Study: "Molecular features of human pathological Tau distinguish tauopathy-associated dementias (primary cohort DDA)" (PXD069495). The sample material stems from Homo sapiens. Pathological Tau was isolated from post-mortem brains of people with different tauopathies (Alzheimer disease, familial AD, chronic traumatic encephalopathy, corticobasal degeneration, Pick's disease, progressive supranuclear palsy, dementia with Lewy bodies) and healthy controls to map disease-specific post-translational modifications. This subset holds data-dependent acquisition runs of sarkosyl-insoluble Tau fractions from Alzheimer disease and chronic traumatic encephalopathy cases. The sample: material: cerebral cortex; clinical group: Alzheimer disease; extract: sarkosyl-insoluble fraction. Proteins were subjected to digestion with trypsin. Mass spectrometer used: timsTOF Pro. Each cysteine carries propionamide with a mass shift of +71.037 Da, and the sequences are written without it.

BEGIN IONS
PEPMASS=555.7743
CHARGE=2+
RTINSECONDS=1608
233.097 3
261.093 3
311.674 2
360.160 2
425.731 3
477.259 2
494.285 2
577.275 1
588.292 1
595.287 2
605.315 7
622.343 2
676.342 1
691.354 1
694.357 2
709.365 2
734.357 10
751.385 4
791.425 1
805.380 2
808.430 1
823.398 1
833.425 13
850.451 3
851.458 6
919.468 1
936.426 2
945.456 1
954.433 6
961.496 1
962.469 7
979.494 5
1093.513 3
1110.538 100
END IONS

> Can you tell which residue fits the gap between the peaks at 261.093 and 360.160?
The distance between the peaks is 99.067, which fits the residue mass of valine (V), 99.068.

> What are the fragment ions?
494.285 (y3), 622.343 (y4), 311.674 (y4++), 751.385 (y5), 850.451 (y6), 425.731 (y6++), 979.494 (y7), 261.093 (b2), 360.160 (b3), 936.426 (b7), 477.259 (y3-NH3), 605.315 (y4-NH3), 734.357 (y5-NH3), 833.425 (y6-NH3), 961.496 (y7-H2O), 962.469 (y7-NH3), 233.097 (a2), 1110.538 (prec), 577.275 (int EQYR)

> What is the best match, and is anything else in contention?
MEVEQYRR
Match confidence: 99%

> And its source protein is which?
V-type proton ATPase subunit G 2 (ATP6V1G2, O95670), residues 42 to 49.